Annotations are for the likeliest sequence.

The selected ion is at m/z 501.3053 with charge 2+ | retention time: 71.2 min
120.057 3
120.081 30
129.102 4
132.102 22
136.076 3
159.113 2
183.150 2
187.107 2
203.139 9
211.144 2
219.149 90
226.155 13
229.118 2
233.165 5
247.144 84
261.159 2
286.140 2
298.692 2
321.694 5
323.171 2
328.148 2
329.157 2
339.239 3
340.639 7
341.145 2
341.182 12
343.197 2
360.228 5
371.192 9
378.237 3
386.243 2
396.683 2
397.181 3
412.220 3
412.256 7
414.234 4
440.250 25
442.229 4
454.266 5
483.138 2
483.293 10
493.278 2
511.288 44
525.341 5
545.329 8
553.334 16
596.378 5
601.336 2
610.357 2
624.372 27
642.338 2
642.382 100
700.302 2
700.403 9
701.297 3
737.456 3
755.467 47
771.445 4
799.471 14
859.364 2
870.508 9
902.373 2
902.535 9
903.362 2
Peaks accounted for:
- imm(F), 120.081
- y1, 132.102
- int. LP-CO, 183.150
- y2, 203.139
- int. LP, 211.144
- a2, 219.149
- int. PK, 226.155
- int. FL-CO, 233.165
- b2, 247.144
- int. FL, 261.159
- int. DVA, 286.140
- y6++, 321.694
- int. LPK, 339.239
- int. PKD, 341.182
- int. KDV, 343.197
- b3, 360.228
- y7++, 378.237
- int. KDVA, 414.234
- int. PKDV, 440.250
- int. LPKD, 454.266
- int. PKDVA, 511.288
- y5, 545.329
- y6-H2O, 624.372
- y6, 642.382
- b6, 700.403
- y7-H2O, 737.456
- y7, 755.467
- b7, 799.471
- b8, 870.508
- y8, 902.535
Top candidate: VFLPKDVAL
Assignment confidence: 99%
Mods: none
Molecular formula: C49H80N10O12
Monoisotopic mass: 1000.5957 Da
Error: +0.3 ppm
Matched intensity: 83%
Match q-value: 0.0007
Source protein: Desmoplakin (DSP, P15924)
Residues: 2141-2149

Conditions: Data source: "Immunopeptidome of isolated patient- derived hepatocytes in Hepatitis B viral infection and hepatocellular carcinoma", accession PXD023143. In terms of species, the sample is from Homo sapiens. Recorded for this sample: extract: HLA-I bound peptides (immunoprecipitation). Prep note: protease digestion skipped. Fragmentation by HCD; spectra measured on Orbitrap Fusion Lumos.